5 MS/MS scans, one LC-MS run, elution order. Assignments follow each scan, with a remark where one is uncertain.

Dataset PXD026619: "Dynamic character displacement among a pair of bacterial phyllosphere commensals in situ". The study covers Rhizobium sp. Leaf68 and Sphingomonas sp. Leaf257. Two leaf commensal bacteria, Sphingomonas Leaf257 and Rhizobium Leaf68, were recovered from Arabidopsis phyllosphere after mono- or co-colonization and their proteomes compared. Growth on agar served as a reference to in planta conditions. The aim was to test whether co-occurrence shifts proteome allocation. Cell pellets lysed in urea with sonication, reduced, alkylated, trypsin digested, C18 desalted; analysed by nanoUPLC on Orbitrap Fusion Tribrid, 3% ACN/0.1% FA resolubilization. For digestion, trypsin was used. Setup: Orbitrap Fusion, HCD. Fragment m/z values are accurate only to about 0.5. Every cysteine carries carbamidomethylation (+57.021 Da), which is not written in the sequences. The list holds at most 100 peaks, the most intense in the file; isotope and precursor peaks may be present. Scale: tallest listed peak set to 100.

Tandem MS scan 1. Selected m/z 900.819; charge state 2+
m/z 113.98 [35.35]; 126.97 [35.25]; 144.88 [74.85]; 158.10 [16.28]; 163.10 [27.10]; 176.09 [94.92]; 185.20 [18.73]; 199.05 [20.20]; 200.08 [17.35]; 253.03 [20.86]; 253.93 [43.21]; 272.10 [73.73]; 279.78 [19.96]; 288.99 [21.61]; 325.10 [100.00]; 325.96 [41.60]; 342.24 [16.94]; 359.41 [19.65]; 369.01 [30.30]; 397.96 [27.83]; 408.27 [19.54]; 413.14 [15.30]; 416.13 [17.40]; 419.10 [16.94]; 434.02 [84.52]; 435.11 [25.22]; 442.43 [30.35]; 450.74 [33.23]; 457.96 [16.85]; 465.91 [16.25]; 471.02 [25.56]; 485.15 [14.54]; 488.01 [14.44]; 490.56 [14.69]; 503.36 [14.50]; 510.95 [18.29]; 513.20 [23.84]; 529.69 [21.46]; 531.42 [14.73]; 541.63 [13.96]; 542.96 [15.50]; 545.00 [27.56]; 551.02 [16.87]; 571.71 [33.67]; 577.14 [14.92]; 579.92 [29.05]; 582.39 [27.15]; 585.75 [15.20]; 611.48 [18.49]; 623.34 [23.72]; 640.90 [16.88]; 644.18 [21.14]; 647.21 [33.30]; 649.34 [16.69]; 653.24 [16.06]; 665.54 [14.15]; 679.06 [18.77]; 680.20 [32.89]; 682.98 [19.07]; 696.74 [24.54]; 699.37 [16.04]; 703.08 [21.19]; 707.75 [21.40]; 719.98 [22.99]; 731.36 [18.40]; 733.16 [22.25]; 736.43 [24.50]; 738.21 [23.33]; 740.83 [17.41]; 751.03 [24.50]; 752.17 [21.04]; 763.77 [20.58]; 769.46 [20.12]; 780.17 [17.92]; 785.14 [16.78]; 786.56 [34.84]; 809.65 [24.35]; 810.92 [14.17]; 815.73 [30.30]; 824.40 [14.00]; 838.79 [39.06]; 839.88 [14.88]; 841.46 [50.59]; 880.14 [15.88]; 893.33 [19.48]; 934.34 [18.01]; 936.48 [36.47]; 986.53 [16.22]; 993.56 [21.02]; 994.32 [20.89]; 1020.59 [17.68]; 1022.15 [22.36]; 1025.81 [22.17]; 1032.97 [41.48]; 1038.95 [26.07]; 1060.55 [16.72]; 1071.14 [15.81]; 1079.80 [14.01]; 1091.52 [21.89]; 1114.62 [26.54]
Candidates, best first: no confident match

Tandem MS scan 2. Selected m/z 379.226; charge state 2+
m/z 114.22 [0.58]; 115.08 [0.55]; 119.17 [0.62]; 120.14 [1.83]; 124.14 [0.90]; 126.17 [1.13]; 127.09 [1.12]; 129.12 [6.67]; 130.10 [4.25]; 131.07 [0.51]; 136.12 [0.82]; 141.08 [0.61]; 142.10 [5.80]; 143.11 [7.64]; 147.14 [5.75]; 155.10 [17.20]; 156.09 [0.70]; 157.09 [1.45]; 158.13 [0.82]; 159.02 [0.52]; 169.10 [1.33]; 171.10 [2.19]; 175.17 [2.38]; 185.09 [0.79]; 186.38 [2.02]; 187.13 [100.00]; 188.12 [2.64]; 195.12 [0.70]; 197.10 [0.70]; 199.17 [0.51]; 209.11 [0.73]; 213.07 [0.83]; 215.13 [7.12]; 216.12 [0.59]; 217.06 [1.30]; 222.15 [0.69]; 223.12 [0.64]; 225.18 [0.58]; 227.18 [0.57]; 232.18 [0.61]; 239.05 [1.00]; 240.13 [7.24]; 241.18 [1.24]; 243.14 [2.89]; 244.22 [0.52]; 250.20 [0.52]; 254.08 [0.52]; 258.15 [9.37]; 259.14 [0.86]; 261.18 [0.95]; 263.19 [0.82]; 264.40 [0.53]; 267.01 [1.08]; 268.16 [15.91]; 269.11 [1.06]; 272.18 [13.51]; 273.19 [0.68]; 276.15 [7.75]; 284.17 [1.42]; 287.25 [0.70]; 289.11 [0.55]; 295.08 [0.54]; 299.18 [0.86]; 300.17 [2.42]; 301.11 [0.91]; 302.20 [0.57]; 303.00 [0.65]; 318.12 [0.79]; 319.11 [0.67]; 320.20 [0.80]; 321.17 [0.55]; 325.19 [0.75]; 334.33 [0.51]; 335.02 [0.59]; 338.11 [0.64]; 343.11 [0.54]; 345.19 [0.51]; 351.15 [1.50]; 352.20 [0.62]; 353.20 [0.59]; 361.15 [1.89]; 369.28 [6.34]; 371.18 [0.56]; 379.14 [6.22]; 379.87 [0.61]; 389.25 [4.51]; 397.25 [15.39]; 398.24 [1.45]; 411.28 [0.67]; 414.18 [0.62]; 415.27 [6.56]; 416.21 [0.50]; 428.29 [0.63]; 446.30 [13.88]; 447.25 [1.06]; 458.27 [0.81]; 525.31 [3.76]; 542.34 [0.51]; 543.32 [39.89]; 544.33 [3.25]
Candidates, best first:
- TIPGLEK (90%)
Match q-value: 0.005
Identified fragments: {"147.14": "y1", "276.15": "y2", "389.25": "y3", "446.30": "y4", "543.32": "y5", "272.18": "y5(2+)", "215.13": "b2", "369.28": "b4", "129.12": "y1-18", "258.15": "y2-18", "525.31": "y5-18", "187.13": "a2", "447.25": "y4 iso1", "544.33": "y5 iso1"}

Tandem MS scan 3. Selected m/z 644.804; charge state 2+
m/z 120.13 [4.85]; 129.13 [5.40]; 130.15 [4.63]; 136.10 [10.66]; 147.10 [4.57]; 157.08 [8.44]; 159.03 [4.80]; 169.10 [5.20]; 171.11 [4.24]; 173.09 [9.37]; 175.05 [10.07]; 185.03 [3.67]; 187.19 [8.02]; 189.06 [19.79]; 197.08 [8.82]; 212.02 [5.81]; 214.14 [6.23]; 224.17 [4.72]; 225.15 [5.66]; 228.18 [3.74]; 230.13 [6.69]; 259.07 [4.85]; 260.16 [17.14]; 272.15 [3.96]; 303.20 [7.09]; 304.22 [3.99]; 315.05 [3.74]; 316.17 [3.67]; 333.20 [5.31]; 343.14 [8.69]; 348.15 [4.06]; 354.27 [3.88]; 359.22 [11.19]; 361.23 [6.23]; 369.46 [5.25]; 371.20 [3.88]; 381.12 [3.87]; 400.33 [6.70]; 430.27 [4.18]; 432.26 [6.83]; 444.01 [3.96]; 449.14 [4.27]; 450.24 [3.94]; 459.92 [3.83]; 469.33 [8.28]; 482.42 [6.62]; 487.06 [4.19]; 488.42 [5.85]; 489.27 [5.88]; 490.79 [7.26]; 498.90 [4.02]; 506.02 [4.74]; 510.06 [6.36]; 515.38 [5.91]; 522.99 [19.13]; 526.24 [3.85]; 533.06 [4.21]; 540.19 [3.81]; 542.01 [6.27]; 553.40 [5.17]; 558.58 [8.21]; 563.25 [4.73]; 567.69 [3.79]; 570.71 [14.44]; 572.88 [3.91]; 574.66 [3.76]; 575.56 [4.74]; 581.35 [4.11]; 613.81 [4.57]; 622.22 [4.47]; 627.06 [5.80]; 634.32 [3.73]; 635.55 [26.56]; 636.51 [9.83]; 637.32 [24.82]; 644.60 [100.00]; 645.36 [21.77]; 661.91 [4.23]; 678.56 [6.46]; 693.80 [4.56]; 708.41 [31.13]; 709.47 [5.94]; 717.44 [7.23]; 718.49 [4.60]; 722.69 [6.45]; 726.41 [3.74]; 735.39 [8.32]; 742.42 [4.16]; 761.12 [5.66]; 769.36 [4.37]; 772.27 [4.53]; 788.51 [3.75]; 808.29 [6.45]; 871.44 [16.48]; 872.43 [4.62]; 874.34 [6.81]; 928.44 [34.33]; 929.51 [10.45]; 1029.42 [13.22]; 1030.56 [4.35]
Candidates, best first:
- MGATGYAYDLAR (98%)
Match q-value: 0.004
Identified fragments: {"175.05": "y1", "359.22": "y3", "637.32": "y5", "708.41": "y6", "871.44": "y7", "928.44": "y8", "1029.42": "y9", "515.38": "y9(2+)", "189.06": "b2", "260.16": "b3", "361.23": "b4", "157.08": "y1-18", "228.18": "y2-18", "171.11": "b2-18", "343.14": "b4-18", "563.25": "b6-18", "333.20": "a4", "635.55": "prec-18(2+)", "136.10": "immonium Y", "709.47": "y6 iso1", "872.43": "y7 iso1", "929.51": "y8 iso1", "1030.56": "y9 iso1"}

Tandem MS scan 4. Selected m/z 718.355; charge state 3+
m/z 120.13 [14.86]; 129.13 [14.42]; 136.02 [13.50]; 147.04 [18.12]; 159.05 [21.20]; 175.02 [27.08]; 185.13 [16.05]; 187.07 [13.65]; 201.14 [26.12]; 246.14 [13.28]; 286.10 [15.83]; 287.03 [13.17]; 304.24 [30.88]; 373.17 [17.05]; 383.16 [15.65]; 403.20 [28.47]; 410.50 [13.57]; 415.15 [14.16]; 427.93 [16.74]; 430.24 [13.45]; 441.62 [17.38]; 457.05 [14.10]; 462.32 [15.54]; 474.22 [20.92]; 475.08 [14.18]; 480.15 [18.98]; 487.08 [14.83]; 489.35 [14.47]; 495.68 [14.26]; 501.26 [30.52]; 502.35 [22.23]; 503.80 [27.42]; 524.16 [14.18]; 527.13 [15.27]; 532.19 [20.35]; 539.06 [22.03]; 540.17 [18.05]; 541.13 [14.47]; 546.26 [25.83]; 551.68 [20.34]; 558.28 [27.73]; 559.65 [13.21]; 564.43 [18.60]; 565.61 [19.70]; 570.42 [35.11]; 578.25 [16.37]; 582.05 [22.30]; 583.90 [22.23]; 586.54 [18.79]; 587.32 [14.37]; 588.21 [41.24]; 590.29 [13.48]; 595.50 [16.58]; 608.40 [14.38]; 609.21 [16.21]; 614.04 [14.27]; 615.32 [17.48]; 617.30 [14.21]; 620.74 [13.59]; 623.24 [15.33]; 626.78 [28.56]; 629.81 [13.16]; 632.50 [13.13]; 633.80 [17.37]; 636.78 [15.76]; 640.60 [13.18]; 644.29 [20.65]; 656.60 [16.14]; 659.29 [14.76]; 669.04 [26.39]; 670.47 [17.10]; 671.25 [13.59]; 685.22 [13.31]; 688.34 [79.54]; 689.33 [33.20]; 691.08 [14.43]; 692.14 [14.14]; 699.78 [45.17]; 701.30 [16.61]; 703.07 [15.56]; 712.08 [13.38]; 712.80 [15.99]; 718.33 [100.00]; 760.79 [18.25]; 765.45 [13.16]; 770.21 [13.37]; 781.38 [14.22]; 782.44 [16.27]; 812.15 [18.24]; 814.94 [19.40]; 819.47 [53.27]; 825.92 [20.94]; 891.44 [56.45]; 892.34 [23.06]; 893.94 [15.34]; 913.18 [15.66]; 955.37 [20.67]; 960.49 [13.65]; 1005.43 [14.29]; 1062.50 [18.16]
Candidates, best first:
- RSASVSTSDLSSDAMALAVER (98%)
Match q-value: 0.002
Identified fragments: {"175.02": "y1", "304.24": "y2", "403.20": "y3", "474.22": "y4", "1062.50": "y10", "955.37": "y19(2+)", "501.26": "b5", "588.21": "b6", "891.44": "b9", "546.26": "b11(2+)", "129.13": "a1", "570.42": "b6-18 or y5-17", "892.34": "b9 iso1"}

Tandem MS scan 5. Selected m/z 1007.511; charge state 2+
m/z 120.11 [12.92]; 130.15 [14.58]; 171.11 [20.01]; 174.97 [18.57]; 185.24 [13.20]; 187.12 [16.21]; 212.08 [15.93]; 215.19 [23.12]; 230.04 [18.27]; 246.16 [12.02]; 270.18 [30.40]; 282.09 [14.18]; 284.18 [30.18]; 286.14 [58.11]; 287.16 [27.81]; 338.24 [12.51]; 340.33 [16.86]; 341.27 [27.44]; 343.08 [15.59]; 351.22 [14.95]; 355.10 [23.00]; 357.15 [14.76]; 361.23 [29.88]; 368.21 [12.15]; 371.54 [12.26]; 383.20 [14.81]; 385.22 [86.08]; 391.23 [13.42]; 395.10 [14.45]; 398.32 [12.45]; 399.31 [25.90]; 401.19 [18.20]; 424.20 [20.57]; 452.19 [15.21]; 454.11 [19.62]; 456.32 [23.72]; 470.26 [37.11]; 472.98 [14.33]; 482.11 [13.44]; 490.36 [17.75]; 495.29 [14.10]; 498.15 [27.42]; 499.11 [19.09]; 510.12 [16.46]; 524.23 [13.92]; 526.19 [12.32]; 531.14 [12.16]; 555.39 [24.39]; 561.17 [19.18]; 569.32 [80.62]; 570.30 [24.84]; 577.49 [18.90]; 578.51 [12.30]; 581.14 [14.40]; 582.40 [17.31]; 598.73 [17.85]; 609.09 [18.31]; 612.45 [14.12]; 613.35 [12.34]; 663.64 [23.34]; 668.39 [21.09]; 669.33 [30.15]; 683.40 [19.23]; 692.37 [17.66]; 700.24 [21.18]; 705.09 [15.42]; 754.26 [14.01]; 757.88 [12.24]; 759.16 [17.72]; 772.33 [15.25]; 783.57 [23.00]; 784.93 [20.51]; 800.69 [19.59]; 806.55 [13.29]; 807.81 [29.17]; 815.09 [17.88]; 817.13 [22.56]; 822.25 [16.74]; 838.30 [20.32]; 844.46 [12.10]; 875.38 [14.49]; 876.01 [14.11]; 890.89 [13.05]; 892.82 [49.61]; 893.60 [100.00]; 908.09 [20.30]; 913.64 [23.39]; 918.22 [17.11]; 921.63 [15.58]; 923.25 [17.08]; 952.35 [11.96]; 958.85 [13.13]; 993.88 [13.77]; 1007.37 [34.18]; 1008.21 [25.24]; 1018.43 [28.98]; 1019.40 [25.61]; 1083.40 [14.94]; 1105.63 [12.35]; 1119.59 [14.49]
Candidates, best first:
- DVAVLAVGGITPDNMAEWR (99%)
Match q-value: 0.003
Identified fragments: {"361.23": "y2", "490.36": "y3", "561.17": "y4", "692.37": "y5", "1018.43": "y8", "1119.59": "y9", "215.19": "b2", "286.14": "b3", "385.22": "b4", "569.32": "b6", "668.39": "b7", "187.12": "a2", "470.26": "a5", "570.30": "b6 iso1"}